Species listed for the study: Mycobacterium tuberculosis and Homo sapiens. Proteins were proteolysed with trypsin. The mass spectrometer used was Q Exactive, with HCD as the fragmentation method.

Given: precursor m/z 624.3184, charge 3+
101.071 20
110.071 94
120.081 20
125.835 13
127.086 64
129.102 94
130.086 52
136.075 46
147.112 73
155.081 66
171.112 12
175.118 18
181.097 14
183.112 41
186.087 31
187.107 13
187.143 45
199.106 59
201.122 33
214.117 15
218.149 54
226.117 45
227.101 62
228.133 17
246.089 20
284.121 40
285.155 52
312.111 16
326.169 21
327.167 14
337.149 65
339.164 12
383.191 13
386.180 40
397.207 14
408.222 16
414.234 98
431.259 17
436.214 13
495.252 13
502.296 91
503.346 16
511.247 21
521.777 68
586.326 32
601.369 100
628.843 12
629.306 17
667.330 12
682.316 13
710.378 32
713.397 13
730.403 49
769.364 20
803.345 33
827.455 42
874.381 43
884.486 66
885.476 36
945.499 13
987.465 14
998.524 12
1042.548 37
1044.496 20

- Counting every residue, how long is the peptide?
  18 amino acid residues.

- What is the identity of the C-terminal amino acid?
  K, that is, lysine.

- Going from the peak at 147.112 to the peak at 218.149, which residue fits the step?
  Spacing 71.037 -> alanine (A), residue mass 71.037.

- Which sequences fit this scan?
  {"GSVTFHC[+71.0371]ALGPEVANVAK": 0.90}

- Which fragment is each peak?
  110.07 imm(H), 120.08 imm(F), 127.09 internal GP-CO, 129.10 y1-H2O, 130.09 y1-NH3, 147.11 y1, 155.08 internal GP, 171.11 internal LG, 186.09 internal AN, 187.11 internal SV, 199.11 internal PE-CO, 201.12 y2-NH3, 214.12 internal NV, 218.15 y2, 226.12 b3-H2O, 227.10 internal PE, 246.09 internal C[+71.0371]A, 284.12 internal GPE, 285.16 internal VAN, 312.11 internal HC[+71.0371], 326.17 internal PEV, 327.17 b4-H2O, 383.19 internal GPEV, 386.18 internal TFH, 397.21 internal LGPE, 414.23 y8++, 431.26 y4, 502.30 y5, 511.25 internal PEVAN, 601.37 y6, 629.31 b6, 730.40 y7, 769.36 b15-NH3++, 803.35 b7, 827.46 y8, 874.38 b8, 884.49 y9, 987.47 b9, 1044.50 b10

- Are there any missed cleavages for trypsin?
  None present.